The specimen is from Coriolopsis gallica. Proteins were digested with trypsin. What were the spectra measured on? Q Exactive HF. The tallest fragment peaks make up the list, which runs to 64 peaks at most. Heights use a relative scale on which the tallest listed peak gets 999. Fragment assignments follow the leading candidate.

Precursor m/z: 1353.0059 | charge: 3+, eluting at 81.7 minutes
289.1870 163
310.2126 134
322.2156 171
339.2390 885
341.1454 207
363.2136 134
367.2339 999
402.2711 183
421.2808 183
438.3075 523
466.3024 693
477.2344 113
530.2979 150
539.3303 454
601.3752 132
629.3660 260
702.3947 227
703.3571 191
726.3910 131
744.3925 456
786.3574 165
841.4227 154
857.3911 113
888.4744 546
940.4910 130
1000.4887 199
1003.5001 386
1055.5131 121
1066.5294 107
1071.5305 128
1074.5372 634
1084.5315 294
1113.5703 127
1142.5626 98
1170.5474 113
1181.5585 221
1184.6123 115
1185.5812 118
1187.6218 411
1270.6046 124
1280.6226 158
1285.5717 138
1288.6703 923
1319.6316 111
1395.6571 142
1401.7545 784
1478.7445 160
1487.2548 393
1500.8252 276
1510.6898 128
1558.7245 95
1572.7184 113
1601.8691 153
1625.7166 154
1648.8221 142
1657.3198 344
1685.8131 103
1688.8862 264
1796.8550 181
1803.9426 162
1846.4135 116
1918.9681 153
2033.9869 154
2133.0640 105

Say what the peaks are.
289.1870 is y3; 402.2711 is y4; 539.3303 is y5; 702.3947 is y6; 888.4744 is y7; 1003.5001 is y8; 1074.5372 is y9; 1187.6218 is y10; 1288.6703 is y11; 1401.7545 is y12; 1500.8252 is y13; 1601.8691 is y14; 1803.9426 is y16; 1918.9681 is y17; 2033.9869 is y18; 2133.0640 is y19; 1657.3198 is y29²⁺; 367.2339 is b4; 466.3024 is b5; 629.3660 is b6; 744.3925 is b7; 1084.5315 is b10; 1066.5294 is b10-H2O; 1319.6316 is b24-H2O²⁺; 339.2390 is a4; 438.3075 is a5; 601.3752 is a6; 310.2126 is internal-PIV; 341.1454 is internal-DPQ; 363.2136 is internal-PHK; 477.2344 is internal-VVYD; 703.3571 is internal-PQDPHK; 726.3910 is internal-PHKSLY

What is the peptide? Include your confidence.
GPIVVYDPQDPHKSLYDVDDDSTVITLADWYHLAAK (confident, 99%)

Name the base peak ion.
The signal at m/z 367.2339 is annotated b4: the first 4 residues (GPIV), charge 1+.

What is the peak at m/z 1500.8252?
m/z 1500.8252, ion y13, the last 13 residues (VITLADWYHLAAK), charge 1+.